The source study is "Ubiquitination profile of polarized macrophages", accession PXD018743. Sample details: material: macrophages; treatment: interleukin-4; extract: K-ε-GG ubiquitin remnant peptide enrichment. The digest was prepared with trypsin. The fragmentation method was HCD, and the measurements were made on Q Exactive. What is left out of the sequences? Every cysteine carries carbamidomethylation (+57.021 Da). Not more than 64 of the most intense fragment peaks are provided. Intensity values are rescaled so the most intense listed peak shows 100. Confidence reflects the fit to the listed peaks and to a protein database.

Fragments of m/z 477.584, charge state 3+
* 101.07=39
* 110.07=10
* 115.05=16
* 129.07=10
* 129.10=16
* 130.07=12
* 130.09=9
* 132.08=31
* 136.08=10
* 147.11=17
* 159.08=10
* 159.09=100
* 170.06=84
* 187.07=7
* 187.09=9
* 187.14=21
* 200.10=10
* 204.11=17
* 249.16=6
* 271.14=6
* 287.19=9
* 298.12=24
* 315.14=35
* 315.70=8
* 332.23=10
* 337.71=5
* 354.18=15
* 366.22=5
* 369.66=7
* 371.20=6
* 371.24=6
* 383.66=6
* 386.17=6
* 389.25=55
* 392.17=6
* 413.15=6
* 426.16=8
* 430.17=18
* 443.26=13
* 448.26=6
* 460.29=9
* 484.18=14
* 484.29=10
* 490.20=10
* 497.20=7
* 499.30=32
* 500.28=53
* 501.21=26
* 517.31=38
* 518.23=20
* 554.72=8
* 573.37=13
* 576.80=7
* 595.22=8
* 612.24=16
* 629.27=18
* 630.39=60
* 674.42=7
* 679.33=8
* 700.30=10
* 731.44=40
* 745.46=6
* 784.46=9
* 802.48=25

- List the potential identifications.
  1. WQDAQATLQK(+114.04)K - 0.99

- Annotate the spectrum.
  imm Q at 101.07 | y1-H2O at 129.10 | y1-NH3 at 130.09 | y1 at 147.11 | DA-CO internal at 159.08 | imm W at 159.09 | DA internal at 187.07 | AQ internal at 200.10 | AQA internal at 271.14 | b2-NH3 at 298.12 | b2 at 315.14 | y4++ at 315.70 | y5++ at 366.22 | QK(+114.04) internal at 371.20 | y2-H2O at 371.24 | DAQA internal at 386.17 | y2 at 389.25 | b3-NH3 at 413.15 | b3 at 430.17 | b4-NH3 at 484.18 | LQK(+114.04) internal at 484.29 | y3-H2O at 499.30 | y3-NH3 at 500.28 | b4 at 501.21 | y3 at 517.31 | b5-NH3 at 612.24 | b5 at 629.27 | y4 at 630.39 | b6 at 700.30 | y5 at 731.44 | y6-H2O at 784.46 | y6 at 802.48

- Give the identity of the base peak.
  m/z 159.09 is labelled imm W, which refers to the immonium ion of tryptophan.

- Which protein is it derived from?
  Sorting nexin-1 (Snx1, Q9WV80), residues 420 to 430.

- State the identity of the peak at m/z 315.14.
  m/z 315.14 represents b2, namely the first 2 residues (WQ), charge 1+.

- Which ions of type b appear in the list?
  b2, b3, b4, b5 and b6.